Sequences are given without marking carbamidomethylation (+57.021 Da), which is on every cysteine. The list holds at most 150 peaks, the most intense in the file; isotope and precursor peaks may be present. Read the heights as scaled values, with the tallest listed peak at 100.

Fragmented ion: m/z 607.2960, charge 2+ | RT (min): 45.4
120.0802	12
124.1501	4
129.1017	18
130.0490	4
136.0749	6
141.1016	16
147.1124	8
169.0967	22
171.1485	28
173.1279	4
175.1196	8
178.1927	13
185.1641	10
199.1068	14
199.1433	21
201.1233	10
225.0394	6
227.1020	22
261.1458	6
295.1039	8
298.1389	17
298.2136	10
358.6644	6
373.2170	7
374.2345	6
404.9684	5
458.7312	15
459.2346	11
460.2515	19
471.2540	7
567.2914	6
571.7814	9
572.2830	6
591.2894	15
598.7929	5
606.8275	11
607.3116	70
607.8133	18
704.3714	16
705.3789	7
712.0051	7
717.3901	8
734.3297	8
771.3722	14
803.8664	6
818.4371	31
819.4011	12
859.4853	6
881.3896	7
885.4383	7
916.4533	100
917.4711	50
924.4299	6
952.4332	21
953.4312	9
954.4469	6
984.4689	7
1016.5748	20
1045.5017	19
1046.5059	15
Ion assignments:
mz,ion
141.1016,a(2)
169.0967,b(2)
175.1196,y(1)
298.1389,b(3)
373.2170,y(3)
458.7312,y(8)++
459.2346,y(8)++ isotope
460.2515,y(4)
571.7814,y(10)++
572.2830,y(10)++ isotope
591.2894,y(5)
704.3714,y(6)
705.3789,y(6) isotope
819.4011,y(7)
916.4533,y(8)
1045.5017,y(9)
1046.5059,y(9) isotope
Matches:
* APEPDLMSPTR	99%
Mods: none; Molecular formula: C51H84N14O18S; Calculated mass: 1212.5809 Da; Organism: Homo sapiens; Residues whose order the peaks leave open: P9-T10
Probable co-eluting peptide: VVVVTGANTGIGK (2+), giving y(1) 147.1124, b(2) 199.1433, b(3) 298.2136, y(8) 717.3901, y(9) 818.4371, y(11) 1016.5748

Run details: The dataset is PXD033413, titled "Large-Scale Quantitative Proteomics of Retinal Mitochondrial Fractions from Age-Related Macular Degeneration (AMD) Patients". The analysed material came from Homo sapiens. Conditions of this sample: material: retinal pigment epithelium, organelle-enriched fraction; clinical group: no AMD (Minnesota Grading System stage 1). The digesting enzyme was trypsin. The experiment used Orbitrap Fusion Lumos as its mass spectrometer.